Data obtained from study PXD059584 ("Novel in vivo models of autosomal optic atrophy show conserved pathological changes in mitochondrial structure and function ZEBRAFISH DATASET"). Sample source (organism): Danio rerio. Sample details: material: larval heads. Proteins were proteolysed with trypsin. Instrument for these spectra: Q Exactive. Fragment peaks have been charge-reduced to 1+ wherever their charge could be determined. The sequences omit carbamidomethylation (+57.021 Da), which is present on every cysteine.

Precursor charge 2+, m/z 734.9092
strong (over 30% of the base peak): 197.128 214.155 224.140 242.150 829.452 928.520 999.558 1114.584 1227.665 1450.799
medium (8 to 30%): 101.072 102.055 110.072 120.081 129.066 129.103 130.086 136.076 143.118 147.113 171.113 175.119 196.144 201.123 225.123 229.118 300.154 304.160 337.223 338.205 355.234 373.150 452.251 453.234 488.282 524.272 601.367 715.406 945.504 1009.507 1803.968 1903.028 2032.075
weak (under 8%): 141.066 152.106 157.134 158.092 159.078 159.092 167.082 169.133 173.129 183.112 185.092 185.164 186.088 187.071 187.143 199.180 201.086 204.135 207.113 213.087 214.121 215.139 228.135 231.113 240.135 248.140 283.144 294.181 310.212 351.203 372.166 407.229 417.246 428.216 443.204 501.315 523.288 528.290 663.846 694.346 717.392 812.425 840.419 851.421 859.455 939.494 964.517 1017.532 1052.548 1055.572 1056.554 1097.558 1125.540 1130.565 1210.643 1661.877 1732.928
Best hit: QLIDAVNNIALER
ID confidence: 0.99
Mods: none; Formula: C63H109N19O21; Calculated monoisotopic mass: 1467.8045 Da; Error: -0.5 ppm; Explained intensity: 62%; Backbone bonds with an ion: 11 of 12; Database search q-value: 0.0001; Organism: Danio rerio; Residues whose order the peaks leave open: Q1-L2
Peak labels:
175.12	y1
304.16	y2
417.25	y3
488.28	y4
601.37	y5
715.41	y6
829.45	y7
928.52	y8
999.56	y9
1114.58	y10
1227.67	y11
242.15	b2
355.23	b3
158.09	y1-NH3
812.43	y7-NH3
1097.56	y10-NH3
1210.64	y11-NH3
224.14	b2-H2O
225.12	b2-NH3
337.22	b3-H2O
338.21	b3-NH3
452.25	b4-H2O
453.23	b4-NH3
523.29	b5-H2O
524.27	b5-NH3
851.42	b8-NH3
964.52	b9-NH3
101.07	a1
214.16	a2
143.12	int AV-CO
159.08	int DA-CO
171.11	int AV
187.07	int DA
201.12	int ID-CO
228.14	int NI
229.12	int ID
300.15	int IDA
102.06	imm E